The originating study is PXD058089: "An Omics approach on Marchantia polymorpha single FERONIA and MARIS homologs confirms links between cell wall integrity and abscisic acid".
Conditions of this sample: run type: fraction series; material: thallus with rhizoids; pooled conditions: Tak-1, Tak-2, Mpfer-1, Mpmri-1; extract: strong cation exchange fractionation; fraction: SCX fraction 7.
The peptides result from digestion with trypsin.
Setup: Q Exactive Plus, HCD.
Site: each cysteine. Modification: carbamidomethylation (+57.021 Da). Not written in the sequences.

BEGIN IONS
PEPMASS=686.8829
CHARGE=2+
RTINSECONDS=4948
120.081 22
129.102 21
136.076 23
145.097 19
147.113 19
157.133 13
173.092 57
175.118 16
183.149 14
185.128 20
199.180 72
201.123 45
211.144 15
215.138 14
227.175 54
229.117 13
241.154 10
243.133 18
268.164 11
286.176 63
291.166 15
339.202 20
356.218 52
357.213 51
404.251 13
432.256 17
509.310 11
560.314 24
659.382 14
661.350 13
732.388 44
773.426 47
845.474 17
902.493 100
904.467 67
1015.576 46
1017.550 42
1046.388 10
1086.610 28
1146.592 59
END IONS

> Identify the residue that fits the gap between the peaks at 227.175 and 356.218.
That is a gap of 129.043, so it matches glutamate (E) (residue mass 129.043).

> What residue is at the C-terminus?
R = arginine.

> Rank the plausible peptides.
ILEIMNVQGLSR
Probability correct: 99%

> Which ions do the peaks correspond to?
y1 +R 175.118
y4 +GLS 432.256
y5 +Q 560.314
y6 +V 659.382
y7 +N 773.426
y8 +M 904.467
y9 +I 1017.550
y10 +E 1146.592
b2 +IL 227.175
b3 +E 356.218
a2 199.180
Another precursor seems to contribute: TALALGIAQELGSK, 2+, precursor 686.40. Ions: y1 147.113, b2 173.092, b3 286.176, y3 291.166, b4 357.213, y4 404.251, y6 661.350, y7 732.388, y8 845.474, y9 902.493, y10 1015.576, y11 1086.610